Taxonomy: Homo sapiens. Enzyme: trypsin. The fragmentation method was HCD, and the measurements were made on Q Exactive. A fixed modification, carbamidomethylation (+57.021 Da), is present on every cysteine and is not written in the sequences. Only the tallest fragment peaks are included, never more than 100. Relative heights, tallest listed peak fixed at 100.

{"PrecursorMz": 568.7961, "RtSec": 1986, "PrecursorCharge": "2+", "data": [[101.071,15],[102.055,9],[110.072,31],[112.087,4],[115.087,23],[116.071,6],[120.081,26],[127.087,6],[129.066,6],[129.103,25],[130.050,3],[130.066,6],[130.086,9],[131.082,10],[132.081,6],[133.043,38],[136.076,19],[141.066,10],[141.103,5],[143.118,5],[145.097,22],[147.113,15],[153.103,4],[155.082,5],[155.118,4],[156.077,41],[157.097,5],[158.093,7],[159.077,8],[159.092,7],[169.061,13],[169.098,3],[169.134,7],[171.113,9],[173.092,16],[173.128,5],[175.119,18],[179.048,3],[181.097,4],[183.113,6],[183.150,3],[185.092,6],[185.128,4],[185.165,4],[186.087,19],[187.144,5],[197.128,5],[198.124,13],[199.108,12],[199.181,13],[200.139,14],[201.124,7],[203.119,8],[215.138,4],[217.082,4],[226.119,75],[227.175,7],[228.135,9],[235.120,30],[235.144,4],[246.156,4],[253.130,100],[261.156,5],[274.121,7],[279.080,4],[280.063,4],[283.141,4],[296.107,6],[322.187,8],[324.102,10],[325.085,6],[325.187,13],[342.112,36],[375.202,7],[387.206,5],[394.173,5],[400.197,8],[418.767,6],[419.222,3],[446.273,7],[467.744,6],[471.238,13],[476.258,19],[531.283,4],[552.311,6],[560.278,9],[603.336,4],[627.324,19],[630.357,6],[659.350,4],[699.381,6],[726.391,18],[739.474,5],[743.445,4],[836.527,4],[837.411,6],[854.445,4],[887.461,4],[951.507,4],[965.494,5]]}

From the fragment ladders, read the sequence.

Precursor neutral mass is 1135.578 Da (m/z 568.7961, charge state 2+).

For the y series, read from the C-terminus and start from water plus a proton (19.018):
y1 156.077: +137.059 = H
y2 253.130: +97.053 = P
y3 400.197: +147.067 = F
y4 471.238: +71.041 = A
y 627.324: +156.086 = a mass that would fit R, or G + V
y 726.391: +99.067 = V
y 854.445: +128.054 = Q
y 951.507: +97.062 = P
Subtract the last y ion from the whole peptide (MH+): 185.08 = a mass that would fit A + N, or G + Q

b series from the N-terminal end, starting value H+ (1.007):
b2 186.087: +185.080 = a mass that would fit A + N, or G + Q
b3 283.141: +97.054 = P

Reading, N- to C-terminus: {185.080}PQV{156.086}AFPH (unresolved stretches are given as masses).

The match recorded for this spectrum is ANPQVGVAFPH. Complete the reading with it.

AN accounts for the 185.080 gap (calc. 185.080).
GV accounts for the 156.086 gap (calc. 156.090).
The whole peptide comes to 1135.577 Da, against 1135.578 measured.

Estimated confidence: confident, 99%
Fragment matches:
mz,ion
101.071,immonium Q
110.072,immonium H
120.081,immonium F
156.077,y1+
158.093,a2+
169.061,b2-NH3+
186.087,b2+
228.135,int(GVA)
235.120,y2-H2O+
253.130,y2+
283.141,b3+
325.187,int(PQV)
375.202,int(GVAF)
394.173,b4-NH3+
400.197,y3+
419.222,y8-NH3++
467.744,y9-NH3++
471.238,y4+
476.258,y9++
552.311,int(PQVGVA)
560.278,precursor-NH3++
627.324,y6+
726.391,y7+
854.445,y8+
951.507,y9+